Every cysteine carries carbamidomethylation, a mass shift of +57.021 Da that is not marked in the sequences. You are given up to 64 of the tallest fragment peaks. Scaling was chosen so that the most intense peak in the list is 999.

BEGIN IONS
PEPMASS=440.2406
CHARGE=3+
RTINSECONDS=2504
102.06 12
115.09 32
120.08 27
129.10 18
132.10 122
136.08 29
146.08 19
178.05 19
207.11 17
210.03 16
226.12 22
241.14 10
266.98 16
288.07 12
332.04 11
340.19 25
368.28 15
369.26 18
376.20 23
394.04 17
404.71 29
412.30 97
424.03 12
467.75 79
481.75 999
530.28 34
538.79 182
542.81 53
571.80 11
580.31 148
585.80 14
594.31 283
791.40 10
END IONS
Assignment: RAYGFRGPGPQL (high, 90%)
PTMs: none | Chemical formula: C60H91N19O15 | Calculated mass: 1317.6942 Da | Error: +4.4 ppm | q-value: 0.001 | Protein: Chromogranin-A (CHGA, P10645) | Taxon: Homo sapiens | Neutral mass: 1317.700 Da
Peak annotations: 132.10: y1+ | 376.20: b6++ | 404.71: b7++ | 481.75: b9++ | 530.28: b10++ | 594.31: b11++ | 340.19: y3-NH3+ | 791.40: b7-NH3+ | 585.80: b11-NH3++ | 226.12: int(PQ) | 120.08: imm F | 136.08: imm Y

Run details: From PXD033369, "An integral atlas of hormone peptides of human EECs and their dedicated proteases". This one is from Homo sapiens. Experimental condition: genotype: wild type. Proteolytic digestion was not part of the sample preparation. Spectra were acquired on Orbitrap Exploris 480.